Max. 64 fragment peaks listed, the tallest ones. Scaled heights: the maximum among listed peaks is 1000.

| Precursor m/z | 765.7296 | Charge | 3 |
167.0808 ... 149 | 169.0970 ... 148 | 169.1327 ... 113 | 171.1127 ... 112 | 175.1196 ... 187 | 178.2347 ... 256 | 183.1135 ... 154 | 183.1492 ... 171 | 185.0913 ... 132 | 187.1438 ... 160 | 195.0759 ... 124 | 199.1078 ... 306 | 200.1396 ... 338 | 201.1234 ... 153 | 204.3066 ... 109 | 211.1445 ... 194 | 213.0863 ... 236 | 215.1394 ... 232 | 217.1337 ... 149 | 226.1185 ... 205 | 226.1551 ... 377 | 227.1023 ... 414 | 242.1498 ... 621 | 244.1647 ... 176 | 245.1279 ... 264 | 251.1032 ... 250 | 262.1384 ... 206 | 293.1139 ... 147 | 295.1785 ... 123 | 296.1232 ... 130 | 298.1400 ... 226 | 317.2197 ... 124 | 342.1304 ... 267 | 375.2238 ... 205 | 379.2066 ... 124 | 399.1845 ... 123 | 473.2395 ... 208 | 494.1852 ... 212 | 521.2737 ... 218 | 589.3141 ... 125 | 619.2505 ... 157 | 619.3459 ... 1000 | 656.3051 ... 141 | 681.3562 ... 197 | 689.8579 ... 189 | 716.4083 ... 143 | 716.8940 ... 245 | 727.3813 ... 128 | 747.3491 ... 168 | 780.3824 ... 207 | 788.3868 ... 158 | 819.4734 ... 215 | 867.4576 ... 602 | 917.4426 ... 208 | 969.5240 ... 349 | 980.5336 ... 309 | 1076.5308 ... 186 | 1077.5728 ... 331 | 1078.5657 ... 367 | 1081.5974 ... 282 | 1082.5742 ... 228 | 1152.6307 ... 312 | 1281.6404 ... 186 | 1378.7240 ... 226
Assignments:
mz,ion
171.1127,b2+
262.1384,y2+
298.1400,int(PEA)
375.2238,y3+
399.1845,int(PEAT)
473.2395,int(PFLD)
619.2505,int(PKS(+79.97)PE)
619.3459,y5+
681.3562,y12-NH3++
689.8579,y12++
716.4083,b14-H3PO4++
819.4734,b8-H3PO4+
867.4576,y7+
917.4426,b8+
980.5336,y8+
1081.5974,y9+
1152.6307,y10+
1378.7240,y12+
Peptide matches:
1) VAKPKS(+79.97)PEPEATLTFPFLDK [secure]
Mods: phosphorylation on S6 | Elemental formula: C104H164N23O33P | Calculated mass: 2294.1600 Da | Mass error: +3.1 ppm | Matched intensity: 33% | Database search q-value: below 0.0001 | Protein's organism: Mus musculus | Precursor neutral mass: 2294.167 Da | Residues whose order the peaks leave open: V1-A2, K3-E8, P9-E10, T14-F15, P16-F17, D19-K20

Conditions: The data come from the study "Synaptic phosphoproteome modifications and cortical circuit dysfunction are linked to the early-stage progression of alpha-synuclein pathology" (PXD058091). Organism: Mus musculus. The sample: strain: C57; material: sensorimotor cortex homogenate; treatment: alpha-synuclein preformed fibrils; time: 3 months post-injection; extract: phosphopeptide enrichment (PolyMAC). Proteins were subjected to digestion with trypsin. Acquisition details: instrument Orbitrap Fusion Lumos, fragmentation HCD.